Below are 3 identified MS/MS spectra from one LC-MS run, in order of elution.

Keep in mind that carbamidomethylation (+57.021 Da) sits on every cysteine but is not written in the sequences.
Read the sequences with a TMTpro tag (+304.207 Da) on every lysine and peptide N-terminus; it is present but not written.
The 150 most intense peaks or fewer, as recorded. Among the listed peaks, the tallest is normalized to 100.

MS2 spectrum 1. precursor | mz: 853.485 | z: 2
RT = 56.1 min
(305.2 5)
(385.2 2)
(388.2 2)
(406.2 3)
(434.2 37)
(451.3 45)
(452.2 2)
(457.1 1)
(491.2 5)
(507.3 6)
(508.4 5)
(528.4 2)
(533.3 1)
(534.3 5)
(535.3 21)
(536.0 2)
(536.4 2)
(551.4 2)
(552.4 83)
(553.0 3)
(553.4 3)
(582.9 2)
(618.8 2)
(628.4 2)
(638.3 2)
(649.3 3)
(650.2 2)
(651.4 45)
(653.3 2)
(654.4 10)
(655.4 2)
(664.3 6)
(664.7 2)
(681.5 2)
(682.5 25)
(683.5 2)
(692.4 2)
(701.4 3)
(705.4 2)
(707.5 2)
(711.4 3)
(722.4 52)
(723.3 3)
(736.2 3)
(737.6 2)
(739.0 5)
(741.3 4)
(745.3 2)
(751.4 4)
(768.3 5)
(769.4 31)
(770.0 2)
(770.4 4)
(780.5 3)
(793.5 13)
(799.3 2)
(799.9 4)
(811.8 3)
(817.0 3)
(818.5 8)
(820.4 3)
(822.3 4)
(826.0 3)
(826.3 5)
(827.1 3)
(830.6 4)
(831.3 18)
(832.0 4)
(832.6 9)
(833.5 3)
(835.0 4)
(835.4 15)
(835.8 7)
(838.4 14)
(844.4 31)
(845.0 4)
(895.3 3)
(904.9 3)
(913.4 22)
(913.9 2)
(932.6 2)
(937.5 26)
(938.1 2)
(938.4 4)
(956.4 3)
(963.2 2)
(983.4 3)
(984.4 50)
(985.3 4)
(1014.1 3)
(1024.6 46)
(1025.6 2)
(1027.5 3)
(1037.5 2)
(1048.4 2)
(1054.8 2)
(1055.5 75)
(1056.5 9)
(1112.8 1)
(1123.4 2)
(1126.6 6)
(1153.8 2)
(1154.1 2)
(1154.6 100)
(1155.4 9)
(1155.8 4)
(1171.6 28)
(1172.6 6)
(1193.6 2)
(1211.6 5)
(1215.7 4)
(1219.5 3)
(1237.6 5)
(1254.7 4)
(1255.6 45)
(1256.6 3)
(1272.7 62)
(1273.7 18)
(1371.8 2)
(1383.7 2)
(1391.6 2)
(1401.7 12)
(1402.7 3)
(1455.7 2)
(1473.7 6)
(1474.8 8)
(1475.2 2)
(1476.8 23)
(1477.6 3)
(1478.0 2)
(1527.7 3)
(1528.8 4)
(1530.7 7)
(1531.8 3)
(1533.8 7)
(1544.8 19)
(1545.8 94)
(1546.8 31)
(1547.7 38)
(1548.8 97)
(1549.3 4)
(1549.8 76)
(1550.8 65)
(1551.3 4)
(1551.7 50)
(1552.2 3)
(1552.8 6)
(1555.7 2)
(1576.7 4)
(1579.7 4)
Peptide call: ETFSSGAAVTK [confident]
Bonds covered: 9 of 10
Peaks accounted for:
a1	406.2
b1	434.2
y1	451.3
y1 iso1	452.2
a2	507.3
y2-H2O	534.3
b2	535.3
y2	552.4
y3	651.4
a3	654.4
b3-H2O	664.3
b3	682.5
b3 iso1	683.5
y4	722.4
y4 iso1	723.3
a4	741.3
b4-H2O	751.4
b4	769.4
y5	793.5
b5-H2O	838.4
prec-H2O²⁺	844.4
b6-H2O	895.3
b6	913.4
y7	937.5
b7	984.4
b7 iso1	985.3
y8	1024.6
y8 iso1	1025.6
a8	1027.5
b8-H2O	1037.5
b8	1055.5
b8 iso1	1056.5
a9	1126.6
b9	1154.6
b9 iso1	1155.4
y9	1171.6
y9 iso1	1172.6
b10-H2O	1237.6
y10-H2O	1254.7
b10	1255.6
b10 iso1	1256.6
y10	1272.7
y10 iso1	1273.7

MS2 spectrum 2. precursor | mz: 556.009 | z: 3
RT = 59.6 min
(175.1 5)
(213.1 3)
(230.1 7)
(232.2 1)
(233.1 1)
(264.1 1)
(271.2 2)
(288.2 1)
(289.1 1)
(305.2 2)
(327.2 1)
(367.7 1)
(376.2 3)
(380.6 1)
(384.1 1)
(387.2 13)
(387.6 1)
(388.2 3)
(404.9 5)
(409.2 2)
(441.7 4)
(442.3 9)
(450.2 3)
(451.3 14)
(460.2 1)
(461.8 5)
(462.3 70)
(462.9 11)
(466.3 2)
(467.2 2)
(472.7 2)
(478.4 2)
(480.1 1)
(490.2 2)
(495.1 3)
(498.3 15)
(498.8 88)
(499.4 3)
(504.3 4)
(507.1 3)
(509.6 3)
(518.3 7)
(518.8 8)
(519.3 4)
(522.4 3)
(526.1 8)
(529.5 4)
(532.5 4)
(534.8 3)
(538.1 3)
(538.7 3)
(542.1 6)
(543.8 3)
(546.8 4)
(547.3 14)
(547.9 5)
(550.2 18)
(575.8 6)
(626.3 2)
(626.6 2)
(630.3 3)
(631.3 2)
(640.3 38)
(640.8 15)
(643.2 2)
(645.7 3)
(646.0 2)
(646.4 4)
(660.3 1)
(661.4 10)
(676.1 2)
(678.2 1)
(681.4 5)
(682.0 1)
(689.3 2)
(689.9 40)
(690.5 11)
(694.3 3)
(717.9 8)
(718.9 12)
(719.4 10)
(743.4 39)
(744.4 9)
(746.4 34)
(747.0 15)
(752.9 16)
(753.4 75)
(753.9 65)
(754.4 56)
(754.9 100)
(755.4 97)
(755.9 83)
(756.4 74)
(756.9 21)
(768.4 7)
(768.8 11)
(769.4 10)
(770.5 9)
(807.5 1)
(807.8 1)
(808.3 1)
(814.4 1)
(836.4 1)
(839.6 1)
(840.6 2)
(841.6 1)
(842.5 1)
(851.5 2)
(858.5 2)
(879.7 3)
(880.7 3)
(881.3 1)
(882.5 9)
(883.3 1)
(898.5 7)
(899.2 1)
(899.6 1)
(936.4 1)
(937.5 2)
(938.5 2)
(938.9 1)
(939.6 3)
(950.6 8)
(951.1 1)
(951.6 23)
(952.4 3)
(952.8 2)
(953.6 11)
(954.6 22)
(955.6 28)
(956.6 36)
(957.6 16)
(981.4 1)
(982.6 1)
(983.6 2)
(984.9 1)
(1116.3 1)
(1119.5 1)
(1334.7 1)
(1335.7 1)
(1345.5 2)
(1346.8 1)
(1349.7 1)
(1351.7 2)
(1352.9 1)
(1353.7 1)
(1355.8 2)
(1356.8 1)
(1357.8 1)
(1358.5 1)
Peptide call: AKDLNEVIR [confident]
Bonds covered: 8 of 8
Peaks accounted for:
y1	175.1
b1	376.2
y3	387.2
b2²⁺	404.9
b3²⁺	462.3
y4-H2O	498.3
b4²⁺	518.8
prec-H2O³⁺	550.2
b5²⁺	575.8
y5	630.3
b6²⁺	640.3
b7²⁺	689.9
y6	743.4
y6 iso1	744.4
b8²⁺	746.4
y7	858.5

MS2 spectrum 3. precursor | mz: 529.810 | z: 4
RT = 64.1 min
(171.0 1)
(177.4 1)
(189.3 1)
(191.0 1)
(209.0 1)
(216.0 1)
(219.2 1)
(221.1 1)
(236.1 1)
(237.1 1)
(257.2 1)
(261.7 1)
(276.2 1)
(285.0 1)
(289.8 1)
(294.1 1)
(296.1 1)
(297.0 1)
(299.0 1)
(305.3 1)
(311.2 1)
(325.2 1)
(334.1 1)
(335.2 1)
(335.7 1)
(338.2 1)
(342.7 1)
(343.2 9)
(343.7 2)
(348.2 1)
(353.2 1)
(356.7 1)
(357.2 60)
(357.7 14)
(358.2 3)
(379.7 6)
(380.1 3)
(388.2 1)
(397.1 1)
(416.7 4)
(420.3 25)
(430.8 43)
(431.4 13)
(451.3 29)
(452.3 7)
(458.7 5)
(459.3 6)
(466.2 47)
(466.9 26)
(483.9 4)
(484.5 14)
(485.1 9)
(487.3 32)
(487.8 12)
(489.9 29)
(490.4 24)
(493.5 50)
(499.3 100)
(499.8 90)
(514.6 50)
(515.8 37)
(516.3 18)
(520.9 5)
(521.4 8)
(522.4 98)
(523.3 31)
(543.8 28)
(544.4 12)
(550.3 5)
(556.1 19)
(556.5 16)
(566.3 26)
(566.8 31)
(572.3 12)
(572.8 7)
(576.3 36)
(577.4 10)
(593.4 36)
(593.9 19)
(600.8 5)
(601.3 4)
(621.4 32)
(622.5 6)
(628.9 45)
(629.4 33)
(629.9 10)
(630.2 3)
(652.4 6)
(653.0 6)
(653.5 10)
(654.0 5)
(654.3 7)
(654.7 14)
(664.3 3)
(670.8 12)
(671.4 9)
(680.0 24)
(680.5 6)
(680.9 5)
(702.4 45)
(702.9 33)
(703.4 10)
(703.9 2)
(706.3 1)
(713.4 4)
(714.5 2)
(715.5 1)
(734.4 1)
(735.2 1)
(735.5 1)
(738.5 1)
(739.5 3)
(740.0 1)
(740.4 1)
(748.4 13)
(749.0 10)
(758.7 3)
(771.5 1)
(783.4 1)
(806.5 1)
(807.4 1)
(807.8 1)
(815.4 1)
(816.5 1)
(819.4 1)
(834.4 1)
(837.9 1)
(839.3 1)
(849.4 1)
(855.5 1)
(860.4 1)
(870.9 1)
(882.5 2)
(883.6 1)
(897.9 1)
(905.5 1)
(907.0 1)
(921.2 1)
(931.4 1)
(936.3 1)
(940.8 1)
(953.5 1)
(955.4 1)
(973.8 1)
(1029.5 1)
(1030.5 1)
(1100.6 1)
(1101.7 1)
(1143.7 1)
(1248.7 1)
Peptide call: DGVHFAVIGGTHVAK [confident]
Bonds covered: 12 of 14
Peaks accounted for:
b4²⁺	357.2
b1	420.3
y1	451.3
y1 iso1	452.3
y6²⁺	458.7
b2-H2O	459.3
b6²⁺	466.2
y7²⁺	487.3
b12³⁺	499.3
y12³⁺	514.6
y2	522.4
y2 iso1	523.3
y8²⁺	543.8
b14³⁺	556.1
y14³⁺	566.8
b8²⁺	572.3
b3	576.3
b3 iso1	577.4
y9²⁺	593.4
b9²⁺	600.8
y3	621.4
y3 iso1	622.5
y10²⁺	628.9
b11-H2O²⁺	670.8
b11²⁺	680.0
y11²⁺	702.4
b4	713.4
b4 iso1	714.5
b12-H2O²⁺	739.5
b12²⁺	748.4

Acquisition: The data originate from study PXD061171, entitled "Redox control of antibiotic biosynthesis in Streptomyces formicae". The specimen is from Streptomyces formicae. The protease used was trypsin. Fragment spectra were generated by CID and measured on Orbitrap Eclipse. Expect fragment mass errors of up to 0.5 m/z.